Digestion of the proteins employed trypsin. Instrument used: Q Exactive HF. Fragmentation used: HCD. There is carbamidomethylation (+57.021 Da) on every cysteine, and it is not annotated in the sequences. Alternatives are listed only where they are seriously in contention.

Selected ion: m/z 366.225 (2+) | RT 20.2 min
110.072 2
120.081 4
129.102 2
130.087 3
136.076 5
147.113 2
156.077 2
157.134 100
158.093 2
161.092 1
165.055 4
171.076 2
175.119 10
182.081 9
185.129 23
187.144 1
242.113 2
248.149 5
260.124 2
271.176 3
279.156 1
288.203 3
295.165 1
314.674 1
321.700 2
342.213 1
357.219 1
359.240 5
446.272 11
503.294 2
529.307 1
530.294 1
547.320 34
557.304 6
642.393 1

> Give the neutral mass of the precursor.
Result 730.435 Da; calc: (m/z − 1.00728) × 2.

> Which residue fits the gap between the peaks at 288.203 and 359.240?
Spacing 71.037 -> alanine (A), residue mass 71.037.

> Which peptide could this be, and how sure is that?
ALTSALR (confidence 0.99)

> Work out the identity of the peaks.
175.119 y1 | 288.203 y2 | 359.240 y3 | 446.272 y4 | 547.320 y5 | 185.129 b2 | 158.093 y1-17 | 271.176 y2-17 | 342.213 y3-17 | 529.307 y5-18 | 530.294 y5-17 | 642.393 y6-18 | 321.700 y6-18(2+) | 157.134 a2 | 357.219 p-18(2+) | 242.113 internal TSA-18 | 260.124 internal TSA

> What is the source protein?
Transmembrane protein 33 (TMEM33, P57088), residues 63 to 69.